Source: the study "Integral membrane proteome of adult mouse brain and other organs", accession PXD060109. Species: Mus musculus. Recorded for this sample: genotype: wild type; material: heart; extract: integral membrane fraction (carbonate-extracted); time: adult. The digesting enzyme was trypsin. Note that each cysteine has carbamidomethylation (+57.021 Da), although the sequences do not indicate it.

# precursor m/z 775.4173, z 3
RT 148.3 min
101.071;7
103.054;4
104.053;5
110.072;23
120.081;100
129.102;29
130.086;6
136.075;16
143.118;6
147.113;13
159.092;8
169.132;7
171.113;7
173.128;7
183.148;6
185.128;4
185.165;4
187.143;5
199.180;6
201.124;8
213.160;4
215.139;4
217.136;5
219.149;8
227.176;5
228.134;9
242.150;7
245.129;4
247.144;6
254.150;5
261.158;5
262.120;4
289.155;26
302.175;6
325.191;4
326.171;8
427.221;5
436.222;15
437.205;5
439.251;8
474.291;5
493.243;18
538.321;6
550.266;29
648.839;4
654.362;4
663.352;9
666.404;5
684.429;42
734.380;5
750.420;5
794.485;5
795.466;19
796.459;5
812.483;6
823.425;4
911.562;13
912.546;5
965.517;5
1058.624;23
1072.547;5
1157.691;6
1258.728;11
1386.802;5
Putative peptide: (+27.99)-FLFGGLAGM(+15.99)GATVFVQPLDLVK
Conf.: high, 85%
Lower-ranked matches: anything else - very low, 15%
PTMs: formylation on the N-terminus and oxidation on M9 | Calculated monoisotopic mass: 2323.2286 Da | Precursor error: +0.6 ppm | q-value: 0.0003 | Protein match: Mitochondrial 2-oxoglutarate/malate carrier protein (Slc25a11, Q9CR62) | Organism: Mus musculus | Precursor neutral mass: 2323.230 Da | Stretches of unproven order: F1-L2, G8-M9, G10-A11, P17-L18, D19-V21
Annotation:
101.071;7 Imm-Q
103.054;4 ?
104.053;5 Imm-M
110.072;23 ?
120.081;100 Imm-F
129.102;29 y1-H2O
130.086;6 y1-NH3
136.075;16 ?
143.118;6 int GL-CO
147.113;13 y1
159.092;8 ?
169.132;7 ?
171.113;7 int GL
173.128;7 int TV-CO
183.148;6 ?
185.128;4 int LA
185.165;4 int LV-CO
187.143;5 ?
199.180;6 ?
201.124;8 int TV
213.160;4 int LV
215.139;4 ?
217.136;5 ?
219.149;8 int VF-CO
227.176;5 ?
228.134;9 int VQ
242.150;7 int GLA
245.129;4 ?
247.144;6 int VF
254.150;5 ?
261.158;5 a2
262.120;4 int FGG
289.155;26 b2
302.175;6 ?
325.191;4 ?
326.171;8 int PLD
427.221;5 ?
436.222;15 b3
437.205;5 ?
439.251;8 int PLDL
474.291;5 y4
493.243;18 b4
538.321;6 int PLDLV
550.266;29 b5
648.839;4 ?
654.362;4 ?
663.352;9 b6
666.404;5 ?
684.429;42 y6
734.380;5 b7
750.420;5 ?
794.485;5 y7-H2O
795.466;19 y7-NH3
796.459;5 ?
812.483;6 y7
823.425;4 ?
911.562;13 y8
912.546;5 ?
965.517;5 ?
1058.624;23 y9
1072.547;5 ?
1157.691;6 y10
1258.728;11 y11
1386.802;5 y13